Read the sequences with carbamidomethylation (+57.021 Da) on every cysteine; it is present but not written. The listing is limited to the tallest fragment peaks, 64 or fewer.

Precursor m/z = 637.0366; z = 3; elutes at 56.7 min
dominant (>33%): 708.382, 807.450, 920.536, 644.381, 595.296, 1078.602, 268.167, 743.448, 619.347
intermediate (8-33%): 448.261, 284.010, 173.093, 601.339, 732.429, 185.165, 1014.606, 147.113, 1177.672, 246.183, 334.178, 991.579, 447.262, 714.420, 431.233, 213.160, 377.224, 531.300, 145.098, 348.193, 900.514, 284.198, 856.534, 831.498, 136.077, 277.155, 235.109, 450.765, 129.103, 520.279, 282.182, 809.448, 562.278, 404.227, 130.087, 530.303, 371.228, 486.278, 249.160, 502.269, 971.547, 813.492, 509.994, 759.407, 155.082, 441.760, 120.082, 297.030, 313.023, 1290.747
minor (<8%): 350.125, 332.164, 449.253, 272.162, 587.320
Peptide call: ATLYAVLVSALVLM[+15.9949]AMVK (prob. 99%)
PTMs: oxidation on M14; Molecular formula: C88H153N19O23S2; Theoretical neutral mass: 1908.0828 Da; Explained intensity: 86%; Backbone bonds with an ion: 14 of 17; Measured neutral mass: 1908.088 Da; Stretches of unproven order: A1-T2, L3-A5
Matched peaks:
147.113: y1
246.183: y2
377.224: y3
448.261: y4
595.296: y5
708.382: y6
807.450: y7
404.227: y7²⁺
920.536: y8
991.579: y9
1078.602: y10
1177.672: y11
1290.747: y12
173.093: b2
520.279: b5
619.347: b6
732.429: b7
831.498: b8
129.103: y1-H2O
130.087: y1-NH3
531.300: y5-CH4SO
644.381: y6-CH4SO
743.448: y7-CH4SO
856.534: y8-CH4SO
1014.606: y10-CH4SO
155.082: b2-H2O
268.167: b3-H2O
431.233: b4-H2O
502.269: b5-H2O
601.339: b6-H2O
714.420: b7-H2O
813.492: b8-H2O
900.514: b9-H2O
145.098: a2
185.165: internal VL-CO
213.160: internal VL
235.109: internal YA
249.160: internal LY-CO
272.162: internal SAL
277.155: internal LY
284.198: internal AVL
332.164: internal LM[+15.9949]A
334.178: internal YAV
348.193: internal LYA
350.125: internal M[+15.9949]AM
371.228: internal LVSA
447.262: internal LYAV
136.077: immonium Y

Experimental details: Sample origin: Homo sapiens. Proteins were proteolysed with trypsin. For these spectra the fragmentation method was HCD.